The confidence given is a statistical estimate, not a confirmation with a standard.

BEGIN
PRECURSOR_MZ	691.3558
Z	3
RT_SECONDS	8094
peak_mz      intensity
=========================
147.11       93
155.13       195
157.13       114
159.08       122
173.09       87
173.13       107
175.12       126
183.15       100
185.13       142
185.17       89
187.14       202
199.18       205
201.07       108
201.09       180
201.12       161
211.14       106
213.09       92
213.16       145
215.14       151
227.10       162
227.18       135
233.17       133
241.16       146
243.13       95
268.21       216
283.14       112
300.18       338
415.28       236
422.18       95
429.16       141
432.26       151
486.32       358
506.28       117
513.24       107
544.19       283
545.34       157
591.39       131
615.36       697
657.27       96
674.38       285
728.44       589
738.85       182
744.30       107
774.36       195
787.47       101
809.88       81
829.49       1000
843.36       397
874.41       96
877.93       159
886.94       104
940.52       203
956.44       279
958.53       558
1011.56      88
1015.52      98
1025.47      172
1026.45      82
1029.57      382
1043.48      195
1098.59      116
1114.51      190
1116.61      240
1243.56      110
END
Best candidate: YK(+8)PESDDLSAETIEAFLK(+8) - 0.99
Formula: C80[13C]12H142N16[15N]4O33; Precursor mass error: +6.0 ppm; Explained intensity: 72%; Bonds covered: 12 of 17; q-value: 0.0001; Species: Drosophila melanogaster; Observed mass: 2071.046 Da; Order not fixed by the main ion series: Y1-K2, P3-D7
Fragment matches:
829.49 y7
615.36 y5
728.44 y6
958.53 y8
843.36 b7
1029.57 y9
486.32 y4
300.18 b2
544.19 PESDD internal
956.44 b8
1116.61 y10
415.28 y3
268.21 y2
940.52 y8-H2O
187.14 TI-CO internal
155.13 y1
1043.48 b9
1114.51 b10
201.09 AE internal
1025.47 b9-H2O
227.10 PE internal
201.12 LS internal
877.93 y16-H2O++
215.14 TI internal
429.16 PESD internal
159.08 SA internal
506.28 y9-H2O++
1098.59 y10-H2O
1243.56 b11
173.13 LS-CO internal
513.24 b9-H2O++
886.94 y16++
657.27 PESDDL internal
422.18 b7++
243.13 IE internal
1011.56 y9-H2O
173.09 AE-CO internal
1026.45 b9-NH3

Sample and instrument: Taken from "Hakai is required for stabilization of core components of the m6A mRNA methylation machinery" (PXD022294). This sample is of Drosophila melanogaster origin. Protein digestion was performed with trypsin. Fragment spectra were generated by HCD and measured on Q Exactive Plus.